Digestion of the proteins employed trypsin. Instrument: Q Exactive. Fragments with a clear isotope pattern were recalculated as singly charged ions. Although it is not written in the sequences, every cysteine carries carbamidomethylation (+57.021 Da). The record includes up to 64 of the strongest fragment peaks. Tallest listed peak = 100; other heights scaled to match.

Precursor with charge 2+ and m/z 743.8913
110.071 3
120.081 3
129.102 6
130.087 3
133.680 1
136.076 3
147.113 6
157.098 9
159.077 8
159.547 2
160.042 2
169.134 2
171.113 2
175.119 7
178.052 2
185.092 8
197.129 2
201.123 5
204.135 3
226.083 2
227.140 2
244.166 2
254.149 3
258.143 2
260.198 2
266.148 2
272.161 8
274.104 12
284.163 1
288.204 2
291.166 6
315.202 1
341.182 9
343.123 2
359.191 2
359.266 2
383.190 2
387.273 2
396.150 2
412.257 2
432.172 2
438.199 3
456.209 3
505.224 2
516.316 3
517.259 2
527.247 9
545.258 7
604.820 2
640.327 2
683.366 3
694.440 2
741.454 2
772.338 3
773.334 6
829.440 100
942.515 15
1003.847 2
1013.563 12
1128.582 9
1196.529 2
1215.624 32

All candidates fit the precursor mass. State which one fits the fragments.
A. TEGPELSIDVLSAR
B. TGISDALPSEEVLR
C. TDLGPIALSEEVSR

B fits best.

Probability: 0.99
Ions assigned:
157.10,int PS-CO
159.08,b(2)
171.11,int GI
175.12,y(1)
185.09,int PS
201.12,int IS
244.17,a(3)
254.15,b(3)-H2O
258.14,int GIS
272.16,b(3)
274.10,int SDA
288.20,y(2)
341.18,b(4)-H2O
359.19,b(4)
387.27,y(3)
456.21,b(5)-H2O
516.32,y(4)
517.26,a(6)
527.25,b(6)-H2O
545.26,b(6)
640.33,b(7)-H2O
829.44,y(7)
942.52,y(8)
1013.56,y(9)
1128.58,y(10)
1215.62,y(11)